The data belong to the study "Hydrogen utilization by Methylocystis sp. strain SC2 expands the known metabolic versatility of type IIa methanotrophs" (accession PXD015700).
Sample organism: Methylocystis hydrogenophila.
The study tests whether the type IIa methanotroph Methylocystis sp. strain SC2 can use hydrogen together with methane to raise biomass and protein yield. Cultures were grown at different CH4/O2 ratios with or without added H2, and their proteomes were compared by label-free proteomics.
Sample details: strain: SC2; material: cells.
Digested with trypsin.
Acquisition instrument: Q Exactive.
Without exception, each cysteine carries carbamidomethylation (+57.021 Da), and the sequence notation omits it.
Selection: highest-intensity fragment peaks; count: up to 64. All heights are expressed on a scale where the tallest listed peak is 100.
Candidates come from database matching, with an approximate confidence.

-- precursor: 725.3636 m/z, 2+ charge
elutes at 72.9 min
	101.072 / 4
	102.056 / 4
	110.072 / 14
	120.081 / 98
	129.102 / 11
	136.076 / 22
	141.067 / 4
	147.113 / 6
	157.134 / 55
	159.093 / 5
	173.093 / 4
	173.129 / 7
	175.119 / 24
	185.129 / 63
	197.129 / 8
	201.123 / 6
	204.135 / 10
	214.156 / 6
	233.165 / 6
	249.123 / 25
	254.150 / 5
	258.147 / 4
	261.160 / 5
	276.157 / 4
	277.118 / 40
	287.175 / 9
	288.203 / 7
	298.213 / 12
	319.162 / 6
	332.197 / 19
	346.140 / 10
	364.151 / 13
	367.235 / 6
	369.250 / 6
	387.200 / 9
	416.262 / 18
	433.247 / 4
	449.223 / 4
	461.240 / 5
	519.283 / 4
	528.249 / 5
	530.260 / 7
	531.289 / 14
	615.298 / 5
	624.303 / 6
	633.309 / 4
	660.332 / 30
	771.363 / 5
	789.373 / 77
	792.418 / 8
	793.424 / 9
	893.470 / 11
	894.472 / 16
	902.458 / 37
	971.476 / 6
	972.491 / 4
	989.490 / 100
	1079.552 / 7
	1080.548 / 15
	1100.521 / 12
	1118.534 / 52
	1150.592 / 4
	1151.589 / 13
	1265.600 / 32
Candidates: {"ALFESIEEDQIR": 0.65, "ALFESIEEDQLR": 0.35}
Annotated peaks, assuming the first:
imm Q 101.072
imm E 102.056
imm F 120.081
a2+ 157.134
internal-SI-CO 173.129
y1+ 175.119
b2+ 185.129
internal-SI 201.123
internal-LF-CO 233.165
internal-FE-CO 249.123
internal-LF 261.160
internal-FE 277.118
y2+ 288.203
b3+ 332.197
internal-FES-H2O 346.140
internal-FES 364.151
y3+ 416.262
a4+ 433.247
b4+ 461.240
b5-H2O+ 530.260
y4+ 531.289
y10-H2O++ 624.303
y10++ 633.309
y5+ 660.332
y6-H2O+ 771.363
y6+ 789.373
y7+ 902.458
y8-H2O+ 971.476
y8+ 989.490
y9-H2O+ 1100.521
y9+ 1118.534
y10+ 1265.600